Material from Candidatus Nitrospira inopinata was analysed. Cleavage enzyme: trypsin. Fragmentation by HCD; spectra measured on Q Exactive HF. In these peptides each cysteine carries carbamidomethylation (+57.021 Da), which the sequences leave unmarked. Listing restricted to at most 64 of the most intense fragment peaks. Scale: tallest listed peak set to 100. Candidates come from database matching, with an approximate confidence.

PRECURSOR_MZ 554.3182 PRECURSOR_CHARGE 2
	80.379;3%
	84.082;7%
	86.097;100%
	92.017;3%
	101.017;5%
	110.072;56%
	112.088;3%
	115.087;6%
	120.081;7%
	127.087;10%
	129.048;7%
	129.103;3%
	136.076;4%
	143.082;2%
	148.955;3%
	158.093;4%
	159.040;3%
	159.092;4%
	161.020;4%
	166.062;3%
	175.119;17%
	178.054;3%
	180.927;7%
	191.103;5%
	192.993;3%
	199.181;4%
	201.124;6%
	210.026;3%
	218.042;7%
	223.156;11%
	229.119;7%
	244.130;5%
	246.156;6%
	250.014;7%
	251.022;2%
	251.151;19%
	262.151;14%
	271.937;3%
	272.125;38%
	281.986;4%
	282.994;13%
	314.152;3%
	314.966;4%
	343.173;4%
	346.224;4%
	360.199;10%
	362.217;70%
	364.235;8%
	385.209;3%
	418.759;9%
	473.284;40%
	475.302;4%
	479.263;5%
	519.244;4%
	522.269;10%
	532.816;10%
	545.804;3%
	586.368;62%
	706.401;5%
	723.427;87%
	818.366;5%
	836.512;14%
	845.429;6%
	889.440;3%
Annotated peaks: 175.12: y1, 246.16: y2, 360.20: y3, 473.28: y4, 586.37: y5, 723.43: y6, 362.22: y6^2, 836.51: y7, 418.76: y7^2, 475.30: y8^2, 159.04: b1, 272.13: b2, 385.21: b3, 522.27: b4, 158.09: y1-NH3, 343.17: y3-NH3, 706.40: y6-NH3, 244.13: a2, 545.80: precursor-NH3^2, 223.16: int(IH-CO), 251.15: int(IH), 364.24: int(LIH), 86.10: imm(L/I), 110.07: imm(H), 112.09: imm(R-NH3)
Sequence: (carb)-DLIHLINAR (fairly confident, 85%)
Precursor mass error: +2.0 ppm
Bonds covered: 8 of 8
Protein: Uncharacterized protein (NITINOP_1997, A0A0S4KUH3)
Position in protein: 13-21
Neutral mass: 1106.622 Da
Order not shown by the fragments: none